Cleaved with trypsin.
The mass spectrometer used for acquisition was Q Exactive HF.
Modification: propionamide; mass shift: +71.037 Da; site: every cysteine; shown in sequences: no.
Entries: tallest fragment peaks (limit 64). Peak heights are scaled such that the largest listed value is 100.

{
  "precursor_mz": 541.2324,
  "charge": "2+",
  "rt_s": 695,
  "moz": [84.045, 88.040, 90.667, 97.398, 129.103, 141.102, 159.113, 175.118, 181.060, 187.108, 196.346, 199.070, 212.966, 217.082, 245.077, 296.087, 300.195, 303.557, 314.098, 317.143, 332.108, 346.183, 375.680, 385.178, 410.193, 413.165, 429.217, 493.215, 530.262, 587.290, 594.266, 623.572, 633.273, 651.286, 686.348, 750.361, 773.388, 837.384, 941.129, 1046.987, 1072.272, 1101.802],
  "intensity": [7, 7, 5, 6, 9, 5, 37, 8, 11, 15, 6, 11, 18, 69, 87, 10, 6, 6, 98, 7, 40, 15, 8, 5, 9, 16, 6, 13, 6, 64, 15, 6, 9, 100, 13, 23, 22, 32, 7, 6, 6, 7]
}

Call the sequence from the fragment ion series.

Precursor (2+) at m/z 541.2324: neutral mass 1080.450 Da.

y ladder (C-terminus first), start = water + proton (19.018):
y1 175.118: +156.100 = R
y3 346.183: +171.065 = perhaps G + N (order unknown)
y4 493.215: +147.032 = M(+15.99)
y5 594.266: +101.051 = T
y6 651.286: +57.020 = G
y7 750.361: +99.075 = V
y8 837.384: +87.023 = S
MH+ minus the last y ion: 244.07 = perhaps D + E, or M(+15.99) + P (order unknown)

b series (read from the N-terminus; start 1.007, a proton):
b2 245.077: +244.070 = perhaps D + E, or M(+15.99) + P (order unknown)
b3 332.108: +87.031 = S

Sequence with mass gaps: [gap 244.070]SVGTM[+15.9949][gap 171.065]R.

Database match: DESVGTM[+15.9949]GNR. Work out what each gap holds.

DE weighs 244.070, for the gap of 244.070.
GN weighs 171.064, for the gap of 171.065.
Whole peptide: calculated 1080.451 Da, measured 1080.450.

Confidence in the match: 99%
What each peak is:
651.286: y6
314.098: b3-H2O
245.077: b2
217.082: a2
587.290: y6-CH4SO
332.108: b3
159.113: int SV-CO
837.384: y8
750.361: y7
773.388: y8-CH4SO
413.165: b4-H2O
187.108: int SV
346.183: y3
594.266: y5
493.215: y4
633.273: y6-H2O
410.193: y8-H2O++
375.680: y7++
175.118: y1
88.040: a1
317.143: y6-H2O++
84.045: E-H2O immonium
429.217: y4-CH4SO